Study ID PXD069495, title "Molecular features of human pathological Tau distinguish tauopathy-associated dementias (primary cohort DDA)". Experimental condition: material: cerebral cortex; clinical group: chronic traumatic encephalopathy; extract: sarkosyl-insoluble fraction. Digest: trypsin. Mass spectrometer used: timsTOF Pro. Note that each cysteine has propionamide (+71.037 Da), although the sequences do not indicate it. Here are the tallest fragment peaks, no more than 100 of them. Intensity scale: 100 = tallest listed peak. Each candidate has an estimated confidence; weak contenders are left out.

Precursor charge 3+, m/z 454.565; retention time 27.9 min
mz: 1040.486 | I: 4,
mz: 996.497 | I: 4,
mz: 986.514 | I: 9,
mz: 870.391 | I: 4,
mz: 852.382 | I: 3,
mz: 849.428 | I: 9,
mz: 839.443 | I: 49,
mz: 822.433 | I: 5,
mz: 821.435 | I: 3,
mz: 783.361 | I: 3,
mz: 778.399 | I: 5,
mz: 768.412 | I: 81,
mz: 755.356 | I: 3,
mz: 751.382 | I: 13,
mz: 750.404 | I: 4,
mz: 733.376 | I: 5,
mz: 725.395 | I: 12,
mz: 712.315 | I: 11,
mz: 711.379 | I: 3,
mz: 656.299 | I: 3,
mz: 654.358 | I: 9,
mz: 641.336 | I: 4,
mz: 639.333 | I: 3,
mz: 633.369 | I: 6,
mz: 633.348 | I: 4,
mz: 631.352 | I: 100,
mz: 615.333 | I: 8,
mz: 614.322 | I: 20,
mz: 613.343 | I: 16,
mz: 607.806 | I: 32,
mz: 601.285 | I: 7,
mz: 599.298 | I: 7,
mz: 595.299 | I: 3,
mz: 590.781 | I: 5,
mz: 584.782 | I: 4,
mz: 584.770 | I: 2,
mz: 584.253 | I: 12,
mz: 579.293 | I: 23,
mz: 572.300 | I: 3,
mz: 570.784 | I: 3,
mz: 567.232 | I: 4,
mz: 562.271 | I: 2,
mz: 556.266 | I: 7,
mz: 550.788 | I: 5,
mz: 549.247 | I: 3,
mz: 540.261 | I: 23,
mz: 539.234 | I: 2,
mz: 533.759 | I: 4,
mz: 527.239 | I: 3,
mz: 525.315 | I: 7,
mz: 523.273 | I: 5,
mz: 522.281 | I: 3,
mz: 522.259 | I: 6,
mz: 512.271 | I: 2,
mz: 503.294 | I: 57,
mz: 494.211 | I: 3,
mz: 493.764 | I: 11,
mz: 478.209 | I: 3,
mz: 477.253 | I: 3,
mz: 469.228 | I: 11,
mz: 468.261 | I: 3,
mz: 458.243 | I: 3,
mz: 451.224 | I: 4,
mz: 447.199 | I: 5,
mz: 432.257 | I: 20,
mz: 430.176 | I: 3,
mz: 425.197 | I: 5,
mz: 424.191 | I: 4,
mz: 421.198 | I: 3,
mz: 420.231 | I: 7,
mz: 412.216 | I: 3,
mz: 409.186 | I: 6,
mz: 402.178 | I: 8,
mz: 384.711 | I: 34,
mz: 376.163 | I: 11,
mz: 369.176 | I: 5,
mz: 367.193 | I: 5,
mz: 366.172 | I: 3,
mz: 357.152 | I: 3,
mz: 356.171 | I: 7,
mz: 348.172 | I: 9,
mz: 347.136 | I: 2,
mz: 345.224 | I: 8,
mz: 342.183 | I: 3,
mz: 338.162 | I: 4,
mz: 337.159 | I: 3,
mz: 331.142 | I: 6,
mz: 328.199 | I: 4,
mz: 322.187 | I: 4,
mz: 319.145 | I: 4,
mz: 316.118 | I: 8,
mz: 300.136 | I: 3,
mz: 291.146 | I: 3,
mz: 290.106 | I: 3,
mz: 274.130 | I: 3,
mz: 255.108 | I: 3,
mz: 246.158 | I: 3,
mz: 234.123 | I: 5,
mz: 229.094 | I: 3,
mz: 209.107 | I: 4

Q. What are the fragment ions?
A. {"y2+ +AR": 246.158, "y3+ +V": 345.224, "y4+ +S": 432.257, "y5+ +A": 503.294, "y6+ +Q": 631.352, "y7+ +H": 768.412, "y7++": 384.711, "y8+ +A": 839.443, "y8++": 420.231, "y9+ +F": 986.514, "y9++": 493.764, "y10++ +N": 550.788, "y11++ +G": 579.293, "y12++ +G": 607.806, "b4+": 376.163, "b7++ +FAH": 366.172, "y3-NH3+": 328.199, "y6-H2O+": 613.343, "y6-NH3+": 614.322, "y7-H2O+": 750.404, "y7-NH3+": 751.382, "y8-H2O+": 821.435, "y8-NH3+": 822.433, "y11-NH3++": 570.784, "y12-NH3++": 599.298, "b8-H2O++": 421.198, "a3+": 234.123, "int. GGN": 229.094, "int. FAH": 356.171}

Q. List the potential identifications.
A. FGGNFAHQASVAR
Confidence in the match: confident, 99%